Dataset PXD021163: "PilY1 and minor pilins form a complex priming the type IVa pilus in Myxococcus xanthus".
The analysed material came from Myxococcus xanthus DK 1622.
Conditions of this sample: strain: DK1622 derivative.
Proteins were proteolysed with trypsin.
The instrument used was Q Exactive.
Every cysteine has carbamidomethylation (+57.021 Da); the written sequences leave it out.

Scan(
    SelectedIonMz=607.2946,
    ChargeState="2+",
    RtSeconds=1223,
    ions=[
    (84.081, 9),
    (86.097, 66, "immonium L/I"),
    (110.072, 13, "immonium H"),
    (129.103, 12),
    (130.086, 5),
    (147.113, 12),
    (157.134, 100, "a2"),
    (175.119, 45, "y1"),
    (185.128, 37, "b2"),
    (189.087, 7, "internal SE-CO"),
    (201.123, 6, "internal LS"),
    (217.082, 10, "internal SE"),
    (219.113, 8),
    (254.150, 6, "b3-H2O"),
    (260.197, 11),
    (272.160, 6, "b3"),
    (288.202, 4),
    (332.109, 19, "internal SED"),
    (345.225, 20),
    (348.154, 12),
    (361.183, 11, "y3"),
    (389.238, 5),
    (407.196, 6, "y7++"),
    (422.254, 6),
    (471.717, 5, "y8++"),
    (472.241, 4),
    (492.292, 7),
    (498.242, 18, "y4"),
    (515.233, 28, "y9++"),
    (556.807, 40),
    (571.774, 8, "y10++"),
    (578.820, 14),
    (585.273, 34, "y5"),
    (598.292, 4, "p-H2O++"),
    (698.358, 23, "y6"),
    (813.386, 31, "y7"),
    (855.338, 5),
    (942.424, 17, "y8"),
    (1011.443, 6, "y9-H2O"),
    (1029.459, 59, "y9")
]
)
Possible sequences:
1) ALSEDLSHADR: almost certain
Modifications: none
Molecular formula: C49H80N16O20
Mass error: +1.0 ppm
Share of listed intensity explained: 76%
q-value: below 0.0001
Protein: S-adenosyl-L-methionine: L-methionine S-methyltransferase (MXAN_1123, Q1DD90)
Taxon: Myxococcus xanthus
Stretches of unproven order: A9-D10